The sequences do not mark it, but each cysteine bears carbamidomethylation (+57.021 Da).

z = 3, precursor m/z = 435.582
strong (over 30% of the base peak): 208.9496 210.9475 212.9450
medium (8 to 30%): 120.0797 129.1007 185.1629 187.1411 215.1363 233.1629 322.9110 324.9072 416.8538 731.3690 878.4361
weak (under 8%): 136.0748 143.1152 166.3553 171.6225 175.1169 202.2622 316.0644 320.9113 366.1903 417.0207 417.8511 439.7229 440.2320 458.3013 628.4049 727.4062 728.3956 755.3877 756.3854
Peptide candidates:
1) TLVIFGGQDAKR [strong]
Formula: C58H97N17O17 | Calculated monoisotopic mass: 1303.7248 Da | Matched intensity: 24% | Observed mass: 1303.724 Da | Order not fixed by the main ion series: T1-L2, V3-I4, G6-K11
Ion assignments:
imm. F	120.0797
y1	175.1169
a2	187.1411
b2	215.1363
y7 2+	366.1903
y8 2+	439.7229
y7	731.3690
y8	878.4361

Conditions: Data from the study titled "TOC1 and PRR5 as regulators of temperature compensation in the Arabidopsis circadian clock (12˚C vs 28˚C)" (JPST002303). The sample was prepared from Arabidopsis thaliana. The peptides come from proteins digested with trypsin. Which instrument and fragmentation? Orbitrap Exploris 480 and HCD.